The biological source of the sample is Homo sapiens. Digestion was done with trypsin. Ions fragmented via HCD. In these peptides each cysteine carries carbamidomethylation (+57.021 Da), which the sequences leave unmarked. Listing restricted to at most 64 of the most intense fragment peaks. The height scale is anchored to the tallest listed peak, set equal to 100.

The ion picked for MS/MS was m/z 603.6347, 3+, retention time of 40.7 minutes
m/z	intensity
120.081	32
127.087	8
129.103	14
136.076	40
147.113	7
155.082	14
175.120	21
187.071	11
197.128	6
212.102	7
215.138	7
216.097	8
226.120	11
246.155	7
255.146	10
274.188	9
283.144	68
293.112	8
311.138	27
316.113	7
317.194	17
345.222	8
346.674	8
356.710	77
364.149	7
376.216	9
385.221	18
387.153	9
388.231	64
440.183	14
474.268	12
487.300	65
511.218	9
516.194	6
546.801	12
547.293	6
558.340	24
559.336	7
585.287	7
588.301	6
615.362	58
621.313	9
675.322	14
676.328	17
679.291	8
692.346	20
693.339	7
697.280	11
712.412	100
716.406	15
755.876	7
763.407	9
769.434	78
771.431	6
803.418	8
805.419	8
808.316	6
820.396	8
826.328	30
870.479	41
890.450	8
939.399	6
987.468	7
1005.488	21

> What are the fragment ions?
y1 +R (175.120), y2 +A (246.155), y3 +A (317.194), y4 +A (388.231), y5 +V (487.300), y6 +A (558.340), y7 +G (615.362), y8 +P (712.412), y8++ (356.710), y9 +G (769.434), y9++ (385.221), y10 +T (870.479), b2 +FY (311.138), b3 +E (440.183), b4 +A (511.218), b6 +GE (697.280), b7 +E (826.328), b7-H2O (808.316), a2 (283.144), int(GP-CO) (127.087), int(GP) (155.082), int(GE) (187.071), int(LT-H2O) (197.128), int(GPG) (212.102), int(LT) (215.138), int(PGA) (226.120), int(YE) (293.112), int(GEE) (316.113), int(YEA) (364.149), int(EAGE) (387.153), Imm-F (120.081), Imm-Y (136.076)

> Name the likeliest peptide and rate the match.
FYEAGEELTGPGAVAAAR
How sure: very high